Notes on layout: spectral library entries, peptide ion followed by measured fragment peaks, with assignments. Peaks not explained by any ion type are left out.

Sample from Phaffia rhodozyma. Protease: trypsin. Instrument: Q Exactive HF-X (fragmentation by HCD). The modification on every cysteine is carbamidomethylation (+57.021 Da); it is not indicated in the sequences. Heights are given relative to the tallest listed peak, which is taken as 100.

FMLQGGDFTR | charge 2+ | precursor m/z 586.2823
120.081 51 immonium F
175.119 44 y1
251.121 100 a2
279.116 71 b2
381.680 12 y7-H2O^2
423.233 25 y3
595.282 11 y5
652.303 100 y6
762.349 12 y7-H2O
763.337 28 y7-NH3
780.362 60 y7
Certainty: 99%

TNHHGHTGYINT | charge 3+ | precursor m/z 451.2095
110.072 100 immonium H
120.066 47 y1
136.076 42 immonium Y
199.071 17 b2-NH3
216.098 57 b2
217.082 45 y2-NH3
353.156 17 b3
393.176 14 b7^2
412.680 36 b8-H2O^2
421.686 56 b8^2
494.212 23 b9-H2O^2
503.218 73 b9^2
Certainty: 99%

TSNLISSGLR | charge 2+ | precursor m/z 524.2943
161.092 24 a2
171.077 6 b2-H2O
175.119 23 y1
189.087 20 b2
285.119 11 b3-H2O
303.129 30 b3
315.166 6 internal-SNL
388.218 11 a4
416.213 19 b4
432.255 11 y4
519.288 100 y5
632.372 79 y6
745.456 31 y7
859.497 32 y8
Certainty: 99%